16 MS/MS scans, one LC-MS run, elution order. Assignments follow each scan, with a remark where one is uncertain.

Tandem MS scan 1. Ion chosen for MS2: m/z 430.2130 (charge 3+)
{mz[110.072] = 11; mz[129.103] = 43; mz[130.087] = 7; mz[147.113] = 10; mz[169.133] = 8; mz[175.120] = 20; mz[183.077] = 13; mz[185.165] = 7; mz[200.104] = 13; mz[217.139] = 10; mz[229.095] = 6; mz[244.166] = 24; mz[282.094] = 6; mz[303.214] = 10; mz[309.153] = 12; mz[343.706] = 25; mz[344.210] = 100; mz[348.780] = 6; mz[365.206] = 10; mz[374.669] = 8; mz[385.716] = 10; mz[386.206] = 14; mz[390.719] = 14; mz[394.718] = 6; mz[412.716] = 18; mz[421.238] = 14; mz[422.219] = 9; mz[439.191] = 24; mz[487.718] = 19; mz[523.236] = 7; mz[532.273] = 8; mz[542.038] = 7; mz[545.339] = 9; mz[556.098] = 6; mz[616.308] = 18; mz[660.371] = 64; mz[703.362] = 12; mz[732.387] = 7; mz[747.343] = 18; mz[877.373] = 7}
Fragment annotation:
| m/z | ion |
|---|---|
| 147.11 | y(1) +K |
| 244.17 | y(2) +P |
| 309.15 | b(5) 2+ |
| 374.67 | b(6) 2+ +M |
| 877.37 | b(7) +E |
| 439.19 | b(7) 2+ |
| 487.72 | b(8) 2+ +P |
| 523.24 | b(9) 2+ +A |
| 129.10 | y(1)-H2O |
| 130.09 | y(1)-NH3 |
| 110.07 | H immonium |
Peptide: HRHGEMEPAPK (good, 90%)
Cleavages seen: 6 of 10
Observed mass: 1287.617 Da

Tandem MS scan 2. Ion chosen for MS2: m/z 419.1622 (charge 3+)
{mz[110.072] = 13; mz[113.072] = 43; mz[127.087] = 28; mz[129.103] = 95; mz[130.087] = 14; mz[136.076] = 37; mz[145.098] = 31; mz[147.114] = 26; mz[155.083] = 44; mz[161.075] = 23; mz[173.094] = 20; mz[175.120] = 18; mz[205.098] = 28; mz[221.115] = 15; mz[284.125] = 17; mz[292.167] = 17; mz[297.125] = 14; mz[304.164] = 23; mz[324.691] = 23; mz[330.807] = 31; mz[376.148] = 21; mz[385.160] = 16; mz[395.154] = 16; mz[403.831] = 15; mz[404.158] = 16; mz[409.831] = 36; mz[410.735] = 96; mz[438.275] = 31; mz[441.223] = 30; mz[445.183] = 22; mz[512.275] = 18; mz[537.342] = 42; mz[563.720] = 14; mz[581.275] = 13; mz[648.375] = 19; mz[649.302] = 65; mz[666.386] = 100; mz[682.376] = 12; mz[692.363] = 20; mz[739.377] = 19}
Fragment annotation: nothing assigned
Peptide: none found
Observed mass: 1254.465 Da

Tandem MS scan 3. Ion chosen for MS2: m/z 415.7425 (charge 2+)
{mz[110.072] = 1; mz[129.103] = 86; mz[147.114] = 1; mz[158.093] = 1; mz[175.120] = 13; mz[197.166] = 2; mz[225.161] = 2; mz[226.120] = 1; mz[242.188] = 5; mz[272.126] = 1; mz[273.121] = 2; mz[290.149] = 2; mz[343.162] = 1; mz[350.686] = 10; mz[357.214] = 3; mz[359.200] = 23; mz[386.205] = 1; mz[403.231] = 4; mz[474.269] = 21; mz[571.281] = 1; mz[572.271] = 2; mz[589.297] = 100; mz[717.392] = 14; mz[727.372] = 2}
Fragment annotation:
| m/z | ion |
|---|---|
| 175.12 | y(1) +R |
| 290.15 | y(2) +D |
| 403.23 | y(3) +L |
| 474.27 | y(4) +A |
| 589.30 | y(5) +D |
| 717.39 | y(6) +K |
| 359.20 | y(6) 2+ |
| 242.19 | b(2) +LK |
| 357.21 | b(3) +D |
| 158.09 | y(1)-NH3 |
| 273.12 | y(2)-NH3 |
| 386.21 | y(3)-NH3 |
| 571.28 | y(5)-H2O |
| 572.27 | y(5)-NH3 |
| 350.69 | y(6)-NH3 2+ |
| 225.16 | b(2)-NH3 |
Peptide: LKDALDR (firm, 98%)
Cleavages seen: 6 of 6
Observed mass: 829.470 Da

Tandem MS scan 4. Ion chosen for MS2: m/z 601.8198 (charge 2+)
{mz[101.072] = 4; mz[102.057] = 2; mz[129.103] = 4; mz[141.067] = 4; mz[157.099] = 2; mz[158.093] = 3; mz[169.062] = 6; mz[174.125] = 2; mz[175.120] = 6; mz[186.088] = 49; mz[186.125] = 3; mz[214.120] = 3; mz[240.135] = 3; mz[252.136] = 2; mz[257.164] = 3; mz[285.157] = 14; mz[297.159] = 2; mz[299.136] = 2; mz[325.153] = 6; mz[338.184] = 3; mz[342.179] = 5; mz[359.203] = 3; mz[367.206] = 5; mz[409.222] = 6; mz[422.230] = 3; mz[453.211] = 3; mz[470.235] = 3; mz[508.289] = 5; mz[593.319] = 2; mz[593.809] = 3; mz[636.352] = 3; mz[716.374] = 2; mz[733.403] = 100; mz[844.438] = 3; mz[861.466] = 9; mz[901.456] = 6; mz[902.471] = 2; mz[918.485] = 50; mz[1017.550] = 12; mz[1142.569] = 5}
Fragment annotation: nothing assigned
Peptide: none found
Observed mass: 1201.625 Da

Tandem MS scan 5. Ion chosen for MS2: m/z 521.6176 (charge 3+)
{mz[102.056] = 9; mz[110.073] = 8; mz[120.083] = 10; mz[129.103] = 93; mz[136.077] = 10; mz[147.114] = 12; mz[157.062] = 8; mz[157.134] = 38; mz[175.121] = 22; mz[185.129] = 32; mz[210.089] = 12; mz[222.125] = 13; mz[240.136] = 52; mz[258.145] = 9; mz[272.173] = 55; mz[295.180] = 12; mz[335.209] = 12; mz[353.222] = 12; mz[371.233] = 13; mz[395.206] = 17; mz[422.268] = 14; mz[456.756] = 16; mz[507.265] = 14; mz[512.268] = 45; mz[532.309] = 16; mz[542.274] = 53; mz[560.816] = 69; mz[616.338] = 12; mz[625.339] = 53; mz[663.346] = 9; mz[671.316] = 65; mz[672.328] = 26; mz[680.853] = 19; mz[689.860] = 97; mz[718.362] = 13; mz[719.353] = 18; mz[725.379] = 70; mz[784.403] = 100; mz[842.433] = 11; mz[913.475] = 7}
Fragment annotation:
| m/z | ion |
|---|---|
| 175.12 | y(1) +R |
| 422.27 | y(8) 2+ |
| 532.31 | y(10) 2+ +GY |
| 560.82 | y(11) 2+ +G |
| 625.34 | y(12) 2+ +E |
| 689.86 | y(13) 2+ +E |
| 725.38 | y(14) 2+ +A |
| 185.13 | b(2) +LA |
| 616.34 | y(12)-H2O 2+ |
| 680.85 | y(13)-H2O 2+ |
| 157.13 | a(2) |
| 102.06 | E immonium |
| 136.08 | Y immonium |
Peptide: LAEEGGYGTVVVGRR (firm, 99%)
Cleavages seen: 7 of 14
Observed mass: 1561.831 Da
Likely also present: EKLEFYGR (2+), giving b(2) 258.15, b(3) 371.23, y(3) 395.21, y(4) 542.27, y(5) 671.32, y(6) 784.40

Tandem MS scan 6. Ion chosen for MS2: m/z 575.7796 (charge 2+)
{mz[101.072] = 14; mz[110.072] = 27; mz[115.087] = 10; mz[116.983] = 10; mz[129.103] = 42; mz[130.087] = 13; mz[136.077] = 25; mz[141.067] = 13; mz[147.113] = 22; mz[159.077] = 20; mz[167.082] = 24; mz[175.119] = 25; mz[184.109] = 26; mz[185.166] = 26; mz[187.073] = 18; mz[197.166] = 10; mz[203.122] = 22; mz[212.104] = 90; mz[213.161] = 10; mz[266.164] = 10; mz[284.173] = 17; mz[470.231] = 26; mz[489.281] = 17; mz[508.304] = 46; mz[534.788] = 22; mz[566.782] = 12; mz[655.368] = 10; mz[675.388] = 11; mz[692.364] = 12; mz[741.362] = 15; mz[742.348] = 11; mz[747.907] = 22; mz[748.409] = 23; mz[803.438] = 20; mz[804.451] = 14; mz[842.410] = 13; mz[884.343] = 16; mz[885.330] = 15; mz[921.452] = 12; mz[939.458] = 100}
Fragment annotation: nothing assigned
Peptide: none found
Observed mass: 1149.545 Da

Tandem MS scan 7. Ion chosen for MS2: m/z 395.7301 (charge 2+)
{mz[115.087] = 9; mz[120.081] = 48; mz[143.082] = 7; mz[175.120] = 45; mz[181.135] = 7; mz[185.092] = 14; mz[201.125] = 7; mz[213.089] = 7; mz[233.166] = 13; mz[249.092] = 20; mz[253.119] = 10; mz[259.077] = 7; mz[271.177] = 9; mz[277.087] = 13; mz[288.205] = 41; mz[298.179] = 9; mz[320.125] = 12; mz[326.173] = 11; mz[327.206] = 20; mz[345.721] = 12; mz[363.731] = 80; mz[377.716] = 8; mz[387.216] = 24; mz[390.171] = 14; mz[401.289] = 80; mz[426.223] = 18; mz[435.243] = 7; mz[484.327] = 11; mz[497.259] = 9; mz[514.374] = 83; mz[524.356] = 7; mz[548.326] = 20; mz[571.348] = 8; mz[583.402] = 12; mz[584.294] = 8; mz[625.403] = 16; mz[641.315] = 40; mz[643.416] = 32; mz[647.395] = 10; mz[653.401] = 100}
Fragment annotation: nothing assigned
Peptide: unknown
Observed mass: 789.446 Da

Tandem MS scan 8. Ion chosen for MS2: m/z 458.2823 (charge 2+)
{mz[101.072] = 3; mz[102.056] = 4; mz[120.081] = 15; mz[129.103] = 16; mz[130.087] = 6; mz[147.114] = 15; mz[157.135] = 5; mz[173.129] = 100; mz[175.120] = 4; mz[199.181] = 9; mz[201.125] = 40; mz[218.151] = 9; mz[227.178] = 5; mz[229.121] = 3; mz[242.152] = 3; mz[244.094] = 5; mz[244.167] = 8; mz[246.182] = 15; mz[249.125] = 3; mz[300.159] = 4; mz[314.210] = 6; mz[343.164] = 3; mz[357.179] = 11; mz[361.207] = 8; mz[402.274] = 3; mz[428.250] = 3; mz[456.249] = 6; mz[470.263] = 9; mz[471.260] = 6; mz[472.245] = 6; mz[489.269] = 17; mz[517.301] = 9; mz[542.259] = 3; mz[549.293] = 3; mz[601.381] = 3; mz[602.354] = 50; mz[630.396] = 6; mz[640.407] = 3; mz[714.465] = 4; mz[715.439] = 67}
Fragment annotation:
| m/z | ion |
|---|---|
| 147.11 | y(1) +K |
| 246.18 | y(2) +V |
| 361.21 | y(3) +D |
| 489.27 | y(4) +Q |
| 602.35 | y(5) +L |
| 715.44 | y(6) +I |
| 201.13 | b(2) +SL |
| 314.21 | b(3) +I |
| 129.10 | y(1)-H2O |
| 130.09 | y(1)-NH3 |
| 471.26 | y(4)-H2O |
| 472.25 | y(4)-NH3 |
| 173.13 | a(2) |
| 199.18 | internal-LI-CO |
| 227.18 | internal-LI |
| 242.15 | internal-LQ |
| 244.09 | internal-QD |
| 343.16 | internal-QDV |
| 357.18 | internal-LQD |
| 456.25 | internal-LQDV |
| 470.26 | internal-ILQD |
| 101.07 | Q immonium |
Peptide: SLILQDVK (firm, 98%)
Cleavages seen: 6 of 7
Observed mass: 914.550 Da

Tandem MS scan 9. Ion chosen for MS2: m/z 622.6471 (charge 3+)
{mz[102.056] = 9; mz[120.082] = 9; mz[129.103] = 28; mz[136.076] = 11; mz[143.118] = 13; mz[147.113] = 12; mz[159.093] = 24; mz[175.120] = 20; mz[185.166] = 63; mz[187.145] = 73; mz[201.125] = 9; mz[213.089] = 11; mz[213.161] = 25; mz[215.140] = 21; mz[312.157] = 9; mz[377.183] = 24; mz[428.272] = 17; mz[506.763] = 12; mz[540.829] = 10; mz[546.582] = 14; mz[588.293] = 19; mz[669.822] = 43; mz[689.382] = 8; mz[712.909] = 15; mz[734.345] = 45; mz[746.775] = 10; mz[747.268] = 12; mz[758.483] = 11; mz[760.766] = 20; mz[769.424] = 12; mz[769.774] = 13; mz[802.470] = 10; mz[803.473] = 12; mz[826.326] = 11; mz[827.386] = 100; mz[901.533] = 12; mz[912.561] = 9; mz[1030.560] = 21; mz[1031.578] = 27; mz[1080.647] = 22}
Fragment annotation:
| m/z | ion |
|---|---|
| 175.12 | y(1) +R |
| 506.76 | y(9) 2+ |
| 588.29 | y(10) 2+ +Y |
| 669.82 | y(11) 2+ +Y |
| 734.35 | y(12) 2+ +E |
| 827.39 | y(13) 2+ +W |
| 213.16 | b(2) +VI |
| 185.17 | a(2) |
| 102.06 | E immonium |
| 120.08 | F immonium |
| 136.08 | Y immonium |
| 159.09 | W immonium |
Peptide: VIWEYYGGHDRFPAR (good, 90%)
Cleavages seen: 6 of 14
Observed mass: 1864.919 Da

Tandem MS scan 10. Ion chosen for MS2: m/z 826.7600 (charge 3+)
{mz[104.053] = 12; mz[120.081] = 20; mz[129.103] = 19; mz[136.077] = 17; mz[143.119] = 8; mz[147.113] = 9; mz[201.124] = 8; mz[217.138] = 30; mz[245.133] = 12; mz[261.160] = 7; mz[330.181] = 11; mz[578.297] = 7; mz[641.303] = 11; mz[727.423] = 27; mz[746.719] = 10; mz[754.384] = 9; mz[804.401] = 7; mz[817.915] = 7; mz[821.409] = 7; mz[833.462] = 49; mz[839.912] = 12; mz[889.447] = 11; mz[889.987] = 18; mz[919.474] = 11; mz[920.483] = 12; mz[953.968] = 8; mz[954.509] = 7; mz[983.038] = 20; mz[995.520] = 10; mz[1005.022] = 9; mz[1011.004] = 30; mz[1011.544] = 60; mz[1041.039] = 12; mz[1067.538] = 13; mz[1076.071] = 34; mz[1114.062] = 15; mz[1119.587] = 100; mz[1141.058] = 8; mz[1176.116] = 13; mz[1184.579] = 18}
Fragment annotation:
| m/z | ion |
|---|---|
| 147.11 | y(1) +K |
| 641.30 | y(6) |
| 754.38 | y(7) +I |
| 995.52 | y(9) +LQ |
| 919.47 | b(16) 2+ |
| 129.10 | y(1)-H2O |
| 578.30 | b(11)-H2O 2+ |
| 120.08 | F immonium |
| 136.08 | Y immonium |
Peptide: FRTGPDSPLTTYFLQIGEHNGK (tentative, 60%)
Observed mass: 2477.258 Da

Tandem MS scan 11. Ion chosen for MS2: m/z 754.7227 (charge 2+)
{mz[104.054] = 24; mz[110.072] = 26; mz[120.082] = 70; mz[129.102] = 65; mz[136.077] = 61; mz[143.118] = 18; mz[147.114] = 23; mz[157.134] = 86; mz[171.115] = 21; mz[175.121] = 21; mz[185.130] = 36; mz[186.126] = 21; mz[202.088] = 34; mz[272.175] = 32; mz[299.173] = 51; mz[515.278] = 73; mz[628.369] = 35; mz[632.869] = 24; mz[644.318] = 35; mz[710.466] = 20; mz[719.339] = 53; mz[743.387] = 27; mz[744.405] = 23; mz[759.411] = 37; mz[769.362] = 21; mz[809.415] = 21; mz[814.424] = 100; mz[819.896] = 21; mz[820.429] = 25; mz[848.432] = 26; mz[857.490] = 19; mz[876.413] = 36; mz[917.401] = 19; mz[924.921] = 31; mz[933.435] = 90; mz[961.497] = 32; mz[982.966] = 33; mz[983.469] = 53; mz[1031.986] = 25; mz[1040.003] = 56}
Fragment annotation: nothing assigned
Peptide: unknown
Observed mass: 1507.431 Da

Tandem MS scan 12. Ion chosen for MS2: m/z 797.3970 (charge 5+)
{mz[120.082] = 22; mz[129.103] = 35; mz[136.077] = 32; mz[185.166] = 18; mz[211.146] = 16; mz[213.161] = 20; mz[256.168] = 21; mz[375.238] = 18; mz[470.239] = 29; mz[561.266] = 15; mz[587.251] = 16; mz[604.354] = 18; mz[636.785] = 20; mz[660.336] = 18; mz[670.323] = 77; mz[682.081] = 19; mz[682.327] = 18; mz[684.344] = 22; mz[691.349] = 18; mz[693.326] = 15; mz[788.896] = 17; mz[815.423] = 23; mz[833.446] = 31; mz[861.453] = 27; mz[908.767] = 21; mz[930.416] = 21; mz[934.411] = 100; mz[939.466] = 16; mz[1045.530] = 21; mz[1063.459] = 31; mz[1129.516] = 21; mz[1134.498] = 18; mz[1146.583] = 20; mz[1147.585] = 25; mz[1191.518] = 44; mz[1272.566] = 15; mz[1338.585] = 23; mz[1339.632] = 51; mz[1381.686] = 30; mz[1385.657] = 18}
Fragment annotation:
| m/z | ion |
|---|---|
| 470.24 | y(4) |
| 684.34 | y(6) +VD |
| 930.42 | y(8) +DM |
| 1129.52 | y(10) +AQ |
| 1339.63 | y(12) +PL |
| 670.32 | y(12) 2+ |
| 908.77 | y(23) 3+ |
| 833.45 | b(7) |
| 815.42 | b(7)-H2O |
| 136.08 | Y immonium |
Peptide: YKELLGEPVTEPEDYYRGEYVIPLAQDMVDTHGR (tentative, 60%)
Observed mass: 3981.949 Da

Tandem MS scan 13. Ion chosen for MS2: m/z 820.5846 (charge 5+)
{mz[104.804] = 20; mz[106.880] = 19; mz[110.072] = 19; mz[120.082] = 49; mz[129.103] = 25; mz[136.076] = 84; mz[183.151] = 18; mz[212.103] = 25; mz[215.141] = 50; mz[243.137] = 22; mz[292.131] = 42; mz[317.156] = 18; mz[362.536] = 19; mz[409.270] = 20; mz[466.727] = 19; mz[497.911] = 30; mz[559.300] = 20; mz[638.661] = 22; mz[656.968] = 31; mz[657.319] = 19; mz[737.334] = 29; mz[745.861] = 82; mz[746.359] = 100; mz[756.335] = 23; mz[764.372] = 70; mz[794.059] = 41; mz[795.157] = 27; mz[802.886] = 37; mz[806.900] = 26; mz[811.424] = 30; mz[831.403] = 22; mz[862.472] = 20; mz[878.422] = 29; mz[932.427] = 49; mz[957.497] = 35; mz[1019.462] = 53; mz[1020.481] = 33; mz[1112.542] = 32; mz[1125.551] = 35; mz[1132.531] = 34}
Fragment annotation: nothing assigned
Peptide: no reliable match
Observed mass: 4097.887 Da

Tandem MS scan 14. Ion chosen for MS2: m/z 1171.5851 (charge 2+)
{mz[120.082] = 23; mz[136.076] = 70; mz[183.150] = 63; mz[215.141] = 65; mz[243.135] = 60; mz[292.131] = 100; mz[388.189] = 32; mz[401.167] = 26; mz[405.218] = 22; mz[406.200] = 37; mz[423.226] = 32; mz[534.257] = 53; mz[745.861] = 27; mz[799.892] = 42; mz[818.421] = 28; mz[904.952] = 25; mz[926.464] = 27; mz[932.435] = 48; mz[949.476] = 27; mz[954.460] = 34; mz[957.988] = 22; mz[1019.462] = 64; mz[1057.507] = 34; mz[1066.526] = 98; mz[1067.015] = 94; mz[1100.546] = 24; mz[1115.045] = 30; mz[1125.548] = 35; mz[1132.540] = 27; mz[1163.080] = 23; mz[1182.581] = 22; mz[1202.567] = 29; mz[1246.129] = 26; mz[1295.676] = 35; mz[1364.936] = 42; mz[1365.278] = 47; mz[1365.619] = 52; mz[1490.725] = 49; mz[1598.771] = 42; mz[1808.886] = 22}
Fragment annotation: nothing assigned
Peptide: unknown
Observed mass: 2341.156 Da

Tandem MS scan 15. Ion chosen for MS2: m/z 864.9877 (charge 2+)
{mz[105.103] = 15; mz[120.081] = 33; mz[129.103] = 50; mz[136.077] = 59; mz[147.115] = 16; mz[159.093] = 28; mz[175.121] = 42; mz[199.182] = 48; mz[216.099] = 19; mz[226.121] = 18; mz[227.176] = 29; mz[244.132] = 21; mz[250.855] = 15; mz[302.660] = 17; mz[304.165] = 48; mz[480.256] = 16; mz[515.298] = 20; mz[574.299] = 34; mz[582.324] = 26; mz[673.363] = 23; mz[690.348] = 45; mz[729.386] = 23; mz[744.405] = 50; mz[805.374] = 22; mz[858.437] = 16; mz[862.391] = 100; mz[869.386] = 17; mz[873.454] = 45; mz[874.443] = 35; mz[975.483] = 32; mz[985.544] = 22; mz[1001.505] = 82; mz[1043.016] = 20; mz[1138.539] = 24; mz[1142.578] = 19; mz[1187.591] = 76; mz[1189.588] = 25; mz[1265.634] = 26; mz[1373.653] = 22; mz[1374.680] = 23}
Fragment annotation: nothing assigned
Peptide: no peptide assigned
Observed mass: 1727.961 Da

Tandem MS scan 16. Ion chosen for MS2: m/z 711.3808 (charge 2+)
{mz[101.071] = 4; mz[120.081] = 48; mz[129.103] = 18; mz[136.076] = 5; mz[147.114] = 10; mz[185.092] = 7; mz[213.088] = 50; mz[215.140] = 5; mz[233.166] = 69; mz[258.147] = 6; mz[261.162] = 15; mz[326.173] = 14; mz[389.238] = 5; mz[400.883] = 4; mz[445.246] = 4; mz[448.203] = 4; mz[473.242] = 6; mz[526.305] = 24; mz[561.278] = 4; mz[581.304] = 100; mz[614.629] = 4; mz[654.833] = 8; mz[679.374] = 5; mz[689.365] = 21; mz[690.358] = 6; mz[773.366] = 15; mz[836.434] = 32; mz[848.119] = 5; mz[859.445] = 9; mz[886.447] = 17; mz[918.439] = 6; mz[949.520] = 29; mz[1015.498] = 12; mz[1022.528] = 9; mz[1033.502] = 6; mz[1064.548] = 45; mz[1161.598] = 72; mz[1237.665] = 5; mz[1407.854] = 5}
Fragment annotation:
| m/z | ion |
|---|---|
| 1064.55 | y(10) |
| 1161.60 | y(11) +P |
| 581.30 | y(11) 2+ |
| 654.83 | y(12) 2+ +F |
| 261.16 | b(2) +IF |
| 886.45 | b(9) |
| 233.17 | a(2) |
| 120.08 | F immonium |
| 136.08 | Y immonium |
Peptide: IFPVADDAGVVYR (tentative, 45%)
Observed mass: 1420.747 Da

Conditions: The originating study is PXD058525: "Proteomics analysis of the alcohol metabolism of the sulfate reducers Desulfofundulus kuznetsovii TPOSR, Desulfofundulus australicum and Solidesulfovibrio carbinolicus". Experimental condition: material: cells; genotype: wild type; treatment: electron donor: methanol; dose: 20 mM; medium: sulfate basal medium with cobalt and vitamin B12; time: mid-exponential phase. Peptides were generated by digestion with trypsin. The fragmentation method was HCD, and the measurements were made on Orbitrap Exploris 480.